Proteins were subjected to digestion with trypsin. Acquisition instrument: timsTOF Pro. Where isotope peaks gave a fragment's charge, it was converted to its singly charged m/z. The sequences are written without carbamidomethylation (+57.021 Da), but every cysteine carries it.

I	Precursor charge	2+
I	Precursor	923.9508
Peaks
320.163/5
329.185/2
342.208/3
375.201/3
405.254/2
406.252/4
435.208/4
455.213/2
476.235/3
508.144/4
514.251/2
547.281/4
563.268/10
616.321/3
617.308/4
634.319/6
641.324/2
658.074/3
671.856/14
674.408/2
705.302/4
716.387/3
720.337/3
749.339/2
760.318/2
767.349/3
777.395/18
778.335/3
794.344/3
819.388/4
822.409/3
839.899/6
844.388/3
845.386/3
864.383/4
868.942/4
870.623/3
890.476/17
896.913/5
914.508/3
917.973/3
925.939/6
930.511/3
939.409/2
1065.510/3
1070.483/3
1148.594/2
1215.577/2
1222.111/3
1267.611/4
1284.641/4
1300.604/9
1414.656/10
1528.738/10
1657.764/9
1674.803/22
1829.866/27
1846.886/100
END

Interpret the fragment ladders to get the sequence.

The precursor ion (m/z 923.9508, charge 2+) has a neutral mass of 1845.887 Da.

Stepping through the y ions from the C-terminus, beginning from water plus a proton (19.018):
y 476.235: +457.217 = an open gap
y 563.268: +87.033 = S
y 777.395: +214.127 = perhaps L/I + T (order unknown)
y 890.476: +113.081 = L/I
y 1300.604: +410.128 = an open gap
y 1414.656: +114.052 = N
y 1674.803: +260.147 = perhaps F + L/I (order unknown)
Final y -> MH+: 172.09 = perhaps A + T (order unknown)

b series, reading in from the N-terminus, initial value a proton (1.007):
b 320.163: +319.156 = perhaps R + Y (order unknown)
b 547.281: +227.118 = perhaps L/I + N, or Q + V (order unknown)
b 634.319: +87.038 = S
b 794.344: +160.025 = C(+57.02)
b 1070.483: +276.139 = perhaps L/I + Y (order unknown)

Between the cleavages of b 320.163 and y 1674.803, by the precursor mass: 147.06 = F
Between the cleavages of b 320.163 and y 1414.656, by the precursor mass: 113.08 = L/I
Between the cleavages of b 794.344 and y 890.476, by the precursor mass: 163.08 = Y

These steps get as far as [172.09 Da]FLNSCYL[214.127 Da]S[457.217 Da], leaving the gaps open. L stands for leucine or isoleucine, which have the same mass.

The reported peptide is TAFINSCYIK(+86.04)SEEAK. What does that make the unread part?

- TA: calculated 172.085, observed 172.09
- K(+86.04): calculated 214.132, observed 214.127
- EEAK: calculated 457.217, observed 457.217
Whole peptide: calculated 1845.882 Da, measured 1845.887.

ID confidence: 0.90
Peak annotations: 476.235: y4; 563.268: y5; 777.395: y6; 890.476: y7; 1300.604: y10; 1414.656: y11; 1674.803: y13; 320.163: b3; 547.281: b5; 634.319: b6; 794.344: b7; 1070.483: b9; 1284.641: b10; 329.185: y3-H2O; 1657.764: y13-NH3; 939.409: b8-H2O; 1267.611: b10-NH3; 1846.886: prec; 375.201: internal FIN